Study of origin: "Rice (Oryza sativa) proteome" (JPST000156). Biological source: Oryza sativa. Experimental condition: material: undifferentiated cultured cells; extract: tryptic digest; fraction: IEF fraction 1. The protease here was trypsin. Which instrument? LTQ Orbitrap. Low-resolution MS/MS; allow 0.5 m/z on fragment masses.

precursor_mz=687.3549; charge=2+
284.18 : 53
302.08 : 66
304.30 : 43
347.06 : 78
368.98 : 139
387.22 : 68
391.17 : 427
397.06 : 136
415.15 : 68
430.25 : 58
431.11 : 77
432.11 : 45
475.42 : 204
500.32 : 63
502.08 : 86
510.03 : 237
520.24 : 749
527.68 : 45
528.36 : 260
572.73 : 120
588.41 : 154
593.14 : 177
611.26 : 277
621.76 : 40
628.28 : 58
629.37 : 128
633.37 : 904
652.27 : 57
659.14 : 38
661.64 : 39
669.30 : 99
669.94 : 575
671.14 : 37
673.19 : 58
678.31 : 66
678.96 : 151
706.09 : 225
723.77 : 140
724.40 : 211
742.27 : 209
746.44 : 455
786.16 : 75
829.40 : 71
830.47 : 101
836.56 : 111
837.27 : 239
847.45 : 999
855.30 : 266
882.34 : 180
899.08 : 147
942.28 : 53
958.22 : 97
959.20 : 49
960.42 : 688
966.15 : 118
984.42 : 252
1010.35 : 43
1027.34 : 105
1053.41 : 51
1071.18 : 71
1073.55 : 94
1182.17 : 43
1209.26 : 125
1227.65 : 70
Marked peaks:
347.06  y3 +SIK
475.42  y4 +Q
588.41  y5 +I
830.47  y7 +EL
673.19  b5
1027.34  b8 +LIQ
1227.65  b10 +SI
882.34  b7-NH3
1010.35  b8-NH3
678.31  precursor-H2O++
Candidate peptides:
  DNWQELIQSIK | high, 90%
PTMs: none; Formula: C61H96N16O20; Precursor mass error: -2.5 ppm; Matched intensity: 9%; Bond coverage: 6 of 10; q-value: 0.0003; Neutral mass: 1372.695 Da; Order not shown by the fragments: D1-Q4, S9-I10